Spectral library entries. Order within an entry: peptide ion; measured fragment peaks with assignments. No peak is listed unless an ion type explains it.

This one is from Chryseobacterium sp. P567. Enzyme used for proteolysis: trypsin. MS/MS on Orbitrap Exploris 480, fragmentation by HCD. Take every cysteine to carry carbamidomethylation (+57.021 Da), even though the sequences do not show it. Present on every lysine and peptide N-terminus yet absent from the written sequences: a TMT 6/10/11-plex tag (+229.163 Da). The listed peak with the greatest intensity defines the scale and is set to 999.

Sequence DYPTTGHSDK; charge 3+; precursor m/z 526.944
110.071 999 immonium H
136.075 24 immonium Y
167.093 95 internal-GH-CO
195.087 72 internal-GH
225.098 35 internal-HS
230.170 158 tag ion
345.197 170 b1
349.195 113 y4-H2O++
358.200 179 y4++
376.276 291 y1
377.706 33 y5-H2O++
386.712 47 y5++
428.229 28 y6-H2O++
437.234 29 y6++
480.265 80 a2
491.302 223 y2
501.248 43 b7++
508.260 455 b2
520.940 162 prec-H2O+++
536.285 49 y8++
544.764 25 b8++
560.323 39 y3-H2O
578.334 779 y3
602.277 28 b9++
605.313 38 b3
617.817 25 y9++
678.365 43 a4
688.349 82 b4-H2O
697.384 15 y4-H2O
706.360 133 b4
715.393 84 y4
772.414 92 y5
779.413 53 a5
789.397 54 b5-H2O
807.407 136 b5
836.433 35 a6
846.418 89 b6-H2O
864.428 373 b6
873.460 45 y6
974.508 25 y7
Reliability: confident

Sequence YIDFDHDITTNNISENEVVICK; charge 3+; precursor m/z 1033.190
110.071 180 immonium H
136.075 40 immonium Y
230.170 242 tag ion
244.093 38 internal-EN
253.093 56 internal-DH
376.275 208 y1
393.234 74 b1
506.317 45 b2
510.753 93 b6++
536.306 474 y2
559.264 63 b7-H2O++
568.266 999 b7++
621.344 226 b3
624.809 242 b8++
649.390 405 y3
666.327 197 b9-H2O++
675.332 69 b9++
716.851 75 b10-H2O++
725.857 46 b10++
748.458 459 y4
768.413 55 b4
773.874 68 b11-H2O++
782.877 117 b11++
830.892 44 b12-H2O++
831.385 123 b12-NH3++
839.897 235 b12++
840.399 270 b12++ isotope
847.525 194 y5
883.439 358 b5
887.925 47 b13-NH3++
896.442 105 b13++
930.950 45 b14-H2O++
1020.498 81 b6
1090.613 112 y7
1135.522 216 b7
1219.652 93 y8
1248.610 140 b8
1289.665 38 y9-NH3
1306.688 297 y9
1331.650 36 b9-H2O
1349.658 38 b9
Reliability: confident

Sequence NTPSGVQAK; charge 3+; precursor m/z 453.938
157.097 28 internal-GV
224.160 48 y2++
228.133 19 internal-VQ
230.170 159 tag ion
279.674 14 y3-NH3++
344.213 105 b1
376.275 539 y1
401.235 39 y6-NH3++
417.265 67 a2
427.249 30 b2-H2O
445.260 436 b2
447.312 689 y2
557.361 45 y3-H2O
558.344 299 y3-NH3
575.370 446 y3
601.349 51 a4
611.333 31 b4-H2O
629.345 166 b4
658.371 142 a5
668.355 95 b5-H2O
686.366 999 b5
731.461 17 y5
757.439 165 a6
767.421 11 b6-H2O
785.433 143 b6
801.464 10 y6-NH3
Reliability: confident

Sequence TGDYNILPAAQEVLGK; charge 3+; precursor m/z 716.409
136.076 77 immonium Y
141.102 112 internal-PA-CO
169.097 240 internal-PA
200.103 77 internal-AQ
230.170 135 tag ion
240.099 24 internal-QE-H2O
240.134 204 internal-PAA
258.109 87 internal-QE
282.181 26 internal-LPA
329.145 66 internal-AQE
357.177 45 internal-QEV
368.193 210 internal-PAAQ
376.276 211 y1
433.297 955 y2
497.236 226 internal-PAAQE
503.266 249 b3
546.381 694 y3
571.343 28 y9++
596.303 54 internal-PAAQEV
645.449 329 y4
666.330 143 b4
752.379 73 a5
756.483 30 y5-H2O
774.491 193 y5
780.372 999 b5
865.460 225 a6
885.523 47 y6-NH3
893.456 773 b6
902.549 96 y6
973.588 68 y7
978.546 80 a7
989.517 26 b7-NH3
1006.540 834 b7
1044.627 35 y8
1141.677 221 y9
1174.628 61 b9
1245.670 52 b10
Reliability: confident

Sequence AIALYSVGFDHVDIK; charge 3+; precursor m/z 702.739
110.071 999 immonium H
120.081 285 immonium F
136.076 307 immonium Y
209.139 105 internal-HV-CO
225.098 92 internal-DH-CO
230.170 357 tag ion
237.135 71 internal-HV
253.093 130 internal-DH
273.212 48 a1
301.207 154 b1
352.161 64 internal-DHV
376.276 485 y1
386.296 34 a2
414.291 166 b2
420.761 182 y5++
457.183 45 internal-GFDH
478.274 46 y6++
485.329 337 b3
489.360 522 y2
580.318 76 y8++
598.412 518 b4
604.386 887 y3
696.735 37 prec-H2O+++
697.069 83 prec-H2O+++ isotope
751.913 34 b12++
761.475 314 b5
809.426 90 b13++
809.928 149 b13++ isotope
830.495 178 b6-H2O
840.513 153 y5
848.506 338 b6
929.566 107 b7-H2O
947.576 84 b7
955.541 100 y6
1004.598 168 b8
1151.669 53 b9
1159.628 93 y8
1266.693 300 b10
Reliability: confident

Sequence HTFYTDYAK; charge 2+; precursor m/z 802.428
110.071 50 immonium H
136.076 29 immonium Y
230.170 999 tag ion
339.234 195 a1
367.229 459 b1
376.276 294 y1
440.282 50 a2
447.313 188 y2
450.267 31 b2-H2O
468.276 237 b2
587.350 64 a3
597.335 54 b3-H2O
610.376 530 y3
615.345 189 b3
725.404 150 y4
750.414 74 a4
778.407 149 b4
793.423 255 prec-H2O++
826.449 254 y5
861.441 29 b5-H2O
879.453 49 b5
976.470 49 b6-H2O
989.514 267 y6
994.482 341 b6
1129.552 34 a7
1136.582 263 y7
1157.549 80 b7
1219.619 38 y8-H2O
1228.581 85 b8
1237.630 377 y8
Reliability: confident